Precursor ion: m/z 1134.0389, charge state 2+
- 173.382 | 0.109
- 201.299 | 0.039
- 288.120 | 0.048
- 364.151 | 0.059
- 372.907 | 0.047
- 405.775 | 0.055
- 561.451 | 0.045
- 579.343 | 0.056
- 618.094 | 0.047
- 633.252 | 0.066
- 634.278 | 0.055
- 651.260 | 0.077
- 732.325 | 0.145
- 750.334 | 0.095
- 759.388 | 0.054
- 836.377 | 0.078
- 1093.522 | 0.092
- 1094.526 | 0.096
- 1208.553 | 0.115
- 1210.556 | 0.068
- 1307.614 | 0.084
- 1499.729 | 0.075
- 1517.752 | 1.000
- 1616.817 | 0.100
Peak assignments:
| m/z | ion |
|---|---|
| 836.38 | y7 |
| 1093.52 | y10 +GTV |
| 1208.55 | y11 +D |
| 1307.61 | y12 +V |
| 1517.75 | y14 +PI |
| 759.39 | y14++ |
| 1616.82 | y15 +V |
| 288.12 | b3 +TGE |
| 651.26 | b6 +SFE |
| 750.33 | b7 +V |
| 1499.73 | y14-H2O |
| 633.25 | b6-H2O |
| 732.33 | b7-H2O |
| 364.15 | internal ESF |
| 1094.53 | y10 13C |
Match: TGESFEVPIVDGTVSAQ[Deamidated]Q[Deamidated]WSK
Estimated probability: 0.85
Chemical formula: C100H151N23O37
Bond coverage: 7 of 20
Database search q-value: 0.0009
Protein: Citrate synthase (aarA, A0A0D8FWD8)
Observed mass: 2266.063 Da
Order not fixed by the main ion series: T1-E3, S4-E6, P8-I9, G12-V14, S15-K21

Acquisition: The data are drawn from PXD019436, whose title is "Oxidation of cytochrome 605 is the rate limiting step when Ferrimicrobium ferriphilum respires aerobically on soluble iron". Origin (species): Ferrimicrobium acidiphilum DSM 19497. The sample: strain: DSM 19497; material: cells. The proteins were cleaved with trypsin. Mass spectrometer Orbitrap Fusion, fragmentation HCD.